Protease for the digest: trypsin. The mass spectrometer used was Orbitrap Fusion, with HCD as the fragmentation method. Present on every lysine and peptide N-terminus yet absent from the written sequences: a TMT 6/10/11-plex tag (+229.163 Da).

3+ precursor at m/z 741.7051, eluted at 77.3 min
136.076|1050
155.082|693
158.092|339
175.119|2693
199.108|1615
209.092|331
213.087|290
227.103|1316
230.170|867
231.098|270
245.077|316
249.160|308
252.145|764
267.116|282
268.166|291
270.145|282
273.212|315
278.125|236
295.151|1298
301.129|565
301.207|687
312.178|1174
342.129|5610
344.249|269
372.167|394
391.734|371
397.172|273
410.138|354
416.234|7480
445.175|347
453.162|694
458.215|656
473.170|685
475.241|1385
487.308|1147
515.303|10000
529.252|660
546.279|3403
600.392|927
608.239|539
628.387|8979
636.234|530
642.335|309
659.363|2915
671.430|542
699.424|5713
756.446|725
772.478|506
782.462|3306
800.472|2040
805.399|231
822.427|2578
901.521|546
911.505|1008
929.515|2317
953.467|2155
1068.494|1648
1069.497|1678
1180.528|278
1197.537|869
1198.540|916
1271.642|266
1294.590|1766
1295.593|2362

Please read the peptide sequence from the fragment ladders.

The precursor appears at m/z 741.7051 with charge 3+; its neutral mass is 2222.093 Da.

Stepping through the y ions from the C-terminus, beginning from water plus a proton (19.018):
y1 175.119: +156.101 = R
y2 312.178: +137.059 = H
y3 475.241: +163.063 = Y
y4 546.279: +71.038 = A
y5 659.363: +113.084 = L/I
y6 822.427: +163.064 = Y
y7 953.467: +131.040 = M
y8 1068.494: +115.027 = D
y9 1197.537: +129.043 = E
y10 1294.590: +97.053 = P
Spacing between the final y ion and MH+: 928.51 = a gap that this step does not resolve

b ladder, starting at 1.007 for a proton, read from the N-terminus:
b1 301.207: +300.200 = A with the terminal +229.16
b2 416.234: +115.027 = D
b3 515.303: +99.069 = V
b4 628.387: +113.084 = L/I
b5 699.424: +71.037 = A
b6 800.472: +101.048 = T
b7 929.515: +129.043 = E

Answer: the peptide is ADVLATEPEDMYIAYHR, with calculated mass 2222.088 Da. The mass differences alone cannot distinguish L from I.

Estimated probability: 0.99
Assigned peaks: 175.119 [y1], 312.178 [y2], 475.241 [y3], 546.279 [y4], 659.363 [y5], 822.427 [y6], 953.467 [y7], 1068.494 [y8], 1197.537 [y9], 1294.590 [y10], 301.207 [b1], 416.234 [b2], 515.303 [b3], 628.387 [b4], 699.424 [b5], 800.472 [b6], 929.515 [b7], 158.092 [y1-NH3], 295.151 [y2-NH3], 458.215 [y3-NH3], 529.252 [y4-NH3], 642.335 [y5-NH3], 805.399 [y6-NH3], 782.462 [b6-H2O], 911.505 [b7-H2O], 273.212 [a1], 487.308 [a3], 600.392 [a4], 671.430 [a5], 772.478 [a6], 901.521 [a7], 199.108 [int EP-CO], 209.092 [int EP-H2O], 213.087 [int TE-H2O], 227.103 [int EP], 231.098 [int TE], 245.077 [int ED], 301.129 [int YH], 342.129 [int PED], 372.167 [int AYH], 410.138 [int DMY], 473.170 [int PEDM], 636.234 [int PEDMY], 136.076 [Y immonium], 230.170 [whole tag], 1069.497 [y8 13C], 1198.540 [y9 13C], 1295.593 [y10 13C]